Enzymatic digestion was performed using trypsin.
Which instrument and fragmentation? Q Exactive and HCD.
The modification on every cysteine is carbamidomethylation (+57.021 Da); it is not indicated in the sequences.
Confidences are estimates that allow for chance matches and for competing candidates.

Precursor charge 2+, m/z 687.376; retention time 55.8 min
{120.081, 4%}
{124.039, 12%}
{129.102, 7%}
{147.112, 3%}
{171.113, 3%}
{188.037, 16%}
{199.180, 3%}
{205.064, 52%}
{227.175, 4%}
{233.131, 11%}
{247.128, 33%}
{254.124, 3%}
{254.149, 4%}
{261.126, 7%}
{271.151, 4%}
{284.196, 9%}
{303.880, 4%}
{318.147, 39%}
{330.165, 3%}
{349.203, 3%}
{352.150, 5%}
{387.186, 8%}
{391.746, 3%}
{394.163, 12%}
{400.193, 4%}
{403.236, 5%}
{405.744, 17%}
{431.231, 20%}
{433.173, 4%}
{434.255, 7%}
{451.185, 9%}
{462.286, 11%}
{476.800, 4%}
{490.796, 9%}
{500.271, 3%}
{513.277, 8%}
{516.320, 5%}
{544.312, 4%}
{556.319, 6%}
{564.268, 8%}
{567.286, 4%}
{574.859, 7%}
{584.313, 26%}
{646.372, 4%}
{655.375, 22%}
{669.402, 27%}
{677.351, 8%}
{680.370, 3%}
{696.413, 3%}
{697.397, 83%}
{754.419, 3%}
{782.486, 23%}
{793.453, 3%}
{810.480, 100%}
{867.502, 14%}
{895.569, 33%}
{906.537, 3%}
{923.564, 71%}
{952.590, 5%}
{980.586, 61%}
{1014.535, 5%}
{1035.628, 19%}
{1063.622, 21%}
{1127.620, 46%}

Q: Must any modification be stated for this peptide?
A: Affirmative: oxidation on M10.

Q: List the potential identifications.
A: NRELAILLGM[Oxidation]LD (almost certain, 99%)

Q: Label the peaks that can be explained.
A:
- b7, 810.480
- b6, 697.397
- b8, 923.564
- b9, 980.586
- int GM[Oxidation], 205.064
- b10, 1127.620
- int LGM[Oxidation], 318.147
- y2, 247.128
- a8, 895.569
- a6, 669.402
- b5, 584.313
- a7, 782.486
- precursor-CH4SO++, 655.375
- b10-CH4SO, 1063.622
- int LLGM[Oxidation], 431.231
- b7++, 405.744
- y3, 394.163
- int M[Oxidation]L-CO, 233.131
- b8++, 462.286
- y4, 451.185
- b9++, 490.796
- int LLG, 284.196
- b4, 513.277
- y4-CH4SO, 387.186
- y6, 677.351
- y5, 564.268
- int M[Oxidation]L, 261.126
- a5, 556.319
- a9, 952.590
- b5-NH3, 567.286
- int IL, 227.175
- b3, 400.193
- y4-H2O, 433.173
- b2, 271.151
- int IL-CO, 199.180
- y3-CH4SO, 330.165
- b8-NH3, 906.537
- int LG, 171.113
- b6-NH3, 680.370
- y5-CH4SO, 500.271
- b6++, 349.203
- b7-NH3, 793.453
- b2-NH3, 254.124

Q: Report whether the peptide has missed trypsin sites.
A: Yes: after R2 (1 in all).

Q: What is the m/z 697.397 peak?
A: It is b6 at m/z 697.397: the first 6 residues (NRELAI), charge 1+.

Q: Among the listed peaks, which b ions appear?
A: b2, b3, b4, b5, b6, b7, b8, b9 and b10.

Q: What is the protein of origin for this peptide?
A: Peroxiredoxin-6 (PRDX6, P30041), residues 107 to 118.